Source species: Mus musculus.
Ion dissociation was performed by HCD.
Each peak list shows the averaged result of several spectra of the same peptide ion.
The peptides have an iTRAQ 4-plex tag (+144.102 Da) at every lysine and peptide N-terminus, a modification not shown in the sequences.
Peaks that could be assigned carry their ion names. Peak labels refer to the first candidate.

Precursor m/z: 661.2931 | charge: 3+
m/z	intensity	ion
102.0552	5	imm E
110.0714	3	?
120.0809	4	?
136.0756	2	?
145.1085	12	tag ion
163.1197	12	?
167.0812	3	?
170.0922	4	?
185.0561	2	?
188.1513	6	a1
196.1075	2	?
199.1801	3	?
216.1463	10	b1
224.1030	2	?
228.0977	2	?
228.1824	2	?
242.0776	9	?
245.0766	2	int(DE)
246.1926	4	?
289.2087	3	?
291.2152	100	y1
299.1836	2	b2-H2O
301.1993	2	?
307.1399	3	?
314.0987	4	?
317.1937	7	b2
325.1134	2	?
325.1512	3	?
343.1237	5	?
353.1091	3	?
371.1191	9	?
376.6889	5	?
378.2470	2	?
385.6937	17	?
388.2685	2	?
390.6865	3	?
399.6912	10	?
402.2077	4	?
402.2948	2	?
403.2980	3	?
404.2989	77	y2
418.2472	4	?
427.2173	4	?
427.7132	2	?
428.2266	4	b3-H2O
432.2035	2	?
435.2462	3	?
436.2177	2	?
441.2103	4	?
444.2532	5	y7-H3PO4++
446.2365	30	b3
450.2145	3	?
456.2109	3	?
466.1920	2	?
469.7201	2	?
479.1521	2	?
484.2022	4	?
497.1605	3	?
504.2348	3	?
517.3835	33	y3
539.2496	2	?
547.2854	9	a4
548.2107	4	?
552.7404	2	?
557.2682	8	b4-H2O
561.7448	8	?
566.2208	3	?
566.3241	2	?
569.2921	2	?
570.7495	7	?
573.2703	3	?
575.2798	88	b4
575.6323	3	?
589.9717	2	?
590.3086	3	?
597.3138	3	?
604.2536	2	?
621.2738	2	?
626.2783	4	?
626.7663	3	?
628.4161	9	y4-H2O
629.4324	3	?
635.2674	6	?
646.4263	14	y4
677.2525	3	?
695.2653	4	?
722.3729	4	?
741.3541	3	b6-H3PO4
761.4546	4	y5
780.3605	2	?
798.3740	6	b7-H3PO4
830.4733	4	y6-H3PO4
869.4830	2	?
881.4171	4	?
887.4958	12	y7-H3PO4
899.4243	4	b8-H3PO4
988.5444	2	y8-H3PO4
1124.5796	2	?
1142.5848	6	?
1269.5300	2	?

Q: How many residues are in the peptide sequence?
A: Residues: 15.

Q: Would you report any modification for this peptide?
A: Yes, the peptide has phosphorylation on S6 and phosphorylation on S10.

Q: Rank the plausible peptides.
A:
#1 ATEEPS[+79.9663]GTGS[+79.9663]DELIK, 0.98

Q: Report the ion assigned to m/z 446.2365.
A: The ion at m/z 446.2365 is b3, corresponding to the first 3 residues (ATE), charge 1+.

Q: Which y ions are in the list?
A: y1, y2, y3, y4 and y5.